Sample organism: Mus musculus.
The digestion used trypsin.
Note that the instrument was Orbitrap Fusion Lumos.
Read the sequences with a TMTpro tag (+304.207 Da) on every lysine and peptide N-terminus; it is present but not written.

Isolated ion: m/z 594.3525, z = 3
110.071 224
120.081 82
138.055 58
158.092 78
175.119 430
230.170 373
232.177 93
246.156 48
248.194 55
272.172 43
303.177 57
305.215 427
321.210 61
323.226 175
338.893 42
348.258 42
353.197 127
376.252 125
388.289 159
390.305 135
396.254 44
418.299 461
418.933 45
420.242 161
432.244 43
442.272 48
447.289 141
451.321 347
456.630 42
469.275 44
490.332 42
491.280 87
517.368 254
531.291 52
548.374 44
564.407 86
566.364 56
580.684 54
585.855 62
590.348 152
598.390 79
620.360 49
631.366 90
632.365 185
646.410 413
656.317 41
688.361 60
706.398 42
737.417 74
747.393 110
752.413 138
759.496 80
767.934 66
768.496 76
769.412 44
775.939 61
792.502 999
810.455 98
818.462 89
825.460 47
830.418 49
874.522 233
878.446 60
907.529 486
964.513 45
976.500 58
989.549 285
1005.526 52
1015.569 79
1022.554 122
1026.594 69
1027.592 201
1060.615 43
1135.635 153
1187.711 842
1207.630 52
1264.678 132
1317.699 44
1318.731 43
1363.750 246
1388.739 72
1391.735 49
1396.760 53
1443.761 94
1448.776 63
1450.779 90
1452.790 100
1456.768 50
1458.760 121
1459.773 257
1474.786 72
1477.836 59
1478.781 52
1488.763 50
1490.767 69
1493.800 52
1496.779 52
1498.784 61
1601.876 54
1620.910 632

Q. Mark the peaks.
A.
* 175.119 = y(1)
* 303.177 = y(2)
* 792.502 = y(4)
* 907.529 = y(5)
* 1022.554 = y(6)
* 1135.635 = y(7)
* 1264.678 = y(8)
* 1363.750 = y(9)
* 418.299 = b(1)
* 517.368 = b(2)
* 646.410 = b(3)
* 759.496 = b(4)
* 874.522 = b(5)
* 989.549 = b(6)
* 158.092 = y(1)-NH3
* 1005.526 = y(6)-NH3
* 390.305 = a(1)
* 305.215 = whole tag

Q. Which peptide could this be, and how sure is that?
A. LVEIDN(deam)GKQR (confidence 99%)

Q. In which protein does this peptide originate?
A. Prelamin-A/C (Lmna, P48678), residues 226 to 235.

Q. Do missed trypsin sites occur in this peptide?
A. 1 (after K8).